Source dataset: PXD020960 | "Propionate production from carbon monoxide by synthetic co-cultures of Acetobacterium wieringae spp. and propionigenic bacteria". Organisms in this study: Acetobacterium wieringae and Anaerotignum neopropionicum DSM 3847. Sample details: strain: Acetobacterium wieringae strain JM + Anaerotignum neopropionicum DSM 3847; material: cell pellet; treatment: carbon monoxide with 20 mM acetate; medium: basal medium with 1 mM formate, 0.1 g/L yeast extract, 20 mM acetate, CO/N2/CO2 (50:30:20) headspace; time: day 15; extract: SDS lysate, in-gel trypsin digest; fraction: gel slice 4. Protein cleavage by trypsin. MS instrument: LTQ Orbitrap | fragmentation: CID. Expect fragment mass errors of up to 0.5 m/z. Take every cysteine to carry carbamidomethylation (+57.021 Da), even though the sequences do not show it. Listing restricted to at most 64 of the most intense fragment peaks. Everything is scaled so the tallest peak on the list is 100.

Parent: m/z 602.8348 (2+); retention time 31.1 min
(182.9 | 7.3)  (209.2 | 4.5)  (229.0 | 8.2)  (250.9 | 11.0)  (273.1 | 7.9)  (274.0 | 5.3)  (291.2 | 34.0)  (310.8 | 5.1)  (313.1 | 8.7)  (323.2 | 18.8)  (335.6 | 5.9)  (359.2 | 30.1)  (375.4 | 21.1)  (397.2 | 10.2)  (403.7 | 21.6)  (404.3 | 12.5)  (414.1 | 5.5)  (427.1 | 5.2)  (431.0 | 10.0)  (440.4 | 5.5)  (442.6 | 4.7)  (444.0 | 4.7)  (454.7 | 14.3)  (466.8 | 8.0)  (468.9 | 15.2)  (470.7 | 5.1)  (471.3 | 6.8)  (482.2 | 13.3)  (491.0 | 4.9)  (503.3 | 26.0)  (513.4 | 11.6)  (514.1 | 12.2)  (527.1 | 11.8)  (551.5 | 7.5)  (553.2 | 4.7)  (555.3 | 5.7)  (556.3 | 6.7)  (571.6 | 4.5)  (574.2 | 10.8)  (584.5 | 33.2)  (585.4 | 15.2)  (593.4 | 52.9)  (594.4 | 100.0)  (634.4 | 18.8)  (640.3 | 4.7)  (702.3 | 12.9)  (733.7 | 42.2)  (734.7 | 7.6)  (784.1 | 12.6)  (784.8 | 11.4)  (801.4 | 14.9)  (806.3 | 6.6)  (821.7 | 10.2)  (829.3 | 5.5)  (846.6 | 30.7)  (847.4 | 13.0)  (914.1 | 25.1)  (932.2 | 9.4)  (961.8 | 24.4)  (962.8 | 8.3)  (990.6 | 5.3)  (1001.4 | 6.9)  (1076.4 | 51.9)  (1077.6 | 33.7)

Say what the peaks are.
prec-H2O(2+) at 593.4; y10 at 1076.4; y7 at 733.7; y3 at 291.2; y10 M+1 at 1077.6; y8 at 846.6; b3 at 359.2; y5 at 503.3; y9 at 961.8; y6 at 634.4; b7 at 801.4; b6 at 702.3; y4 at 404.3; y9 M+1 at 962.8; y3-H2O at 273.1; y7 M+1 at 734.7; b9 at 1001.4; b5 at 571.6

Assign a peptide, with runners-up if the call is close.
KDDIVMVISGK
Estimated confidence: confident, 99%

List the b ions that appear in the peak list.
b3, b5, b6, b7 and b9.